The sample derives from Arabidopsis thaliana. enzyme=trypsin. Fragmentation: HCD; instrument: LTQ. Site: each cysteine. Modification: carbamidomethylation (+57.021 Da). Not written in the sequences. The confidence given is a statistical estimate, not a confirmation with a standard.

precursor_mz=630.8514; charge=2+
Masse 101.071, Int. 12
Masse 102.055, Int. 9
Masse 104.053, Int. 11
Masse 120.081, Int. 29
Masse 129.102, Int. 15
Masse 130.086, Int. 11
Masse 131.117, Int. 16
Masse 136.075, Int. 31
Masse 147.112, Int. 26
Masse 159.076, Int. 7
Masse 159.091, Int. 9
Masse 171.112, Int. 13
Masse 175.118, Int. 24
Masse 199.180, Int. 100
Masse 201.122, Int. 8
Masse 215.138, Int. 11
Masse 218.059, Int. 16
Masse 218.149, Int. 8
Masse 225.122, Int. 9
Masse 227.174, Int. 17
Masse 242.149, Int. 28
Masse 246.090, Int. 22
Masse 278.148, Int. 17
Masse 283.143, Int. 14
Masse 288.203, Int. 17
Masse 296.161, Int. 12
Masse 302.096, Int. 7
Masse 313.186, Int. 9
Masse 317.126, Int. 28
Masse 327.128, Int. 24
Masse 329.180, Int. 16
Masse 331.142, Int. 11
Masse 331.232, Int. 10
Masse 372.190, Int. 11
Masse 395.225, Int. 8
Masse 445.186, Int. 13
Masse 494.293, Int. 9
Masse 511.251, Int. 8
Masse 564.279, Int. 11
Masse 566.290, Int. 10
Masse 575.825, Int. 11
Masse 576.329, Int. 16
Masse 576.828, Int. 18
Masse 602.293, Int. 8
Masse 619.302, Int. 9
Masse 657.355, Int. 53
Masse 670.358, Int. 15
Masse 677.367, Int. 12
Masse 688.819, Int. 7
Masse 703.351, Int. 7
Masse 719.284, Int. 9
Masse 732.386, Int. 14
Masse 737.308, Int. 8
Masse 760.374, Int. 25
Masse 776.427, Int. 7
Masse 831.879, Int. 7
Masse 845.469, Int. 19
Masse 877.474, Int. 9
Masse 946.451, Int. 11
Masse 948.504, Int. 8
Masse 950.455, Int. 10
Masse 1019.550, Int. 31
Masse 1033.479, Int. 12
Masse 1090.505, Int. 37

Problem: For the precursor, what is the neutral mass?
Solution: In daltons, 1259.688, from (m/z − 1.00728) × 2.

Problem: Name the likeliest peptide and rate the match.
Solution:
  IQAATVLGSLCK (very strong)

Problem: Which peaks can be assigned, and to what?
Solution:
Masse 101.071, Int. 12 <imm Q>
Masse 102.055, Int. 9 <unassigned>
Masse 104.053, Int. 11 <unassigned>
Masse 120.081, Int. 29 <unassigned>
Masse 129.102, Int. 15 <y_1-H2O>
Masse 130.086, Int. 11 <y_1-NH3>
Masse 131.117, Int. 16 <unassigned>
Masse 136.075, Int. 31 <unassigned>
Masse 147.112, Int. 26 <y_1>
Masse 159.076, Int. 7 <unassigned>
Masse 159.091, Int. 9 <unassigned>
Masse 171.112, Int. 13 <unassigned>
Masse 175.118, Int. 24 <unassigned>
Masse 199.180, Int. 100 <unassigned>
Masse 201.122, Int. 8 <unassigned>
Masse 215.138, Int. 11 <unassigned>
Masse 218.059, Int. 16 <unassigned>
Masse 218.149, Int. 8 <unassigned>
Masse 225.122, Int. 9 <b_2-NH3>
Masse 227.174, Int. 17 <unassigned>
Masse 242.149, Int. 28 <b_2>
Masse 246.090, Int. 22 <unassigned>
Masse 278.148, Int. 17 <unassigned>
Masse 283.143, Int. 14 <unassigned>
Masse 288.203, Int. 17 <unassigned>
Masse 296.161, Int. 12 <b_3-NH3>
Masse 302.096, Int. 7 <unassigned>
Masse 313.186, Int. 9 <b_3>
Masse 317.126, Int. 28 <unassigned>
Masse 327.128, Int. 24 <unassigned>
Masse 329.180, Int. 16 <unassigned>
Masse 331.142, Int. 11 <unassigned>
Masse 331.232, Int. 10 <unassigned>
Masse 372.190, Int. 11 <unassigned>
Masse 395.225, Int. 8 <unassigned>
Masse 445.186, Int. 13 <unassigned>
Masse 494.293, Int. 9 <unassigned>
Masse 511.251, Int. 8 <unassigned>
Masse 564.279, Int. 11 <y_5>
Masse 566.290, Int. 10 <unassigned>
Masse 575.825, Int. 11 <unassigned>
Masse 576.329, Int. 16 <unassigned>
Masse 576.828, Int. 18 <unassigned>
Masse 602.293, Int. 8 <unassigned>
Masse 619.302, Int. 9 <unassigned>
Masse 657.355, Int. 53 <unassigned>
Masse 670.358, Int. 15 <unassigned>
Masse 677.367, Int. 12 <y_6>
Masse 688.819, Int. 7 <unassigned>
Masse 703.351, Int. 7 <unassigned>
Masse 719.284, Int. 9 <unassigned>
Masse 732.386, Int. 14 <unassigned>
Masse 737.308, Int. 8 <unassigned>
Masse 760.374, Int. 25 <unassigned>
Masse 776.427, Int. 7 <y_7>
Masse 831.879, Int. 7 <unassigned>
Masse 845.469, Int. 19 <unassigned>
Masse 877.474, Int. 9 <y_8>
Masse 946.451, Int. 11 <unassigned>
Masse 948.504, Int. 8 <unassigned>
Masse 950.455, Int. 10 <unassigned>
Masse 1019.550, Int. 31 <y_10>
Masse 1033.479, Int. 12 <unassigned>
Masse 1090.505, Int. 37 <unassigned>
Probable second peptide in the scan: CGINYQPPTVVPGGDLAK, charge 3, m/z 629.32; its peaks: 218.059 -> b_2; 218.149 -> y_2; 331.142 -> b_3; 331.232 -> y_3; 445.186 -> b_4; 657.355 -> y_7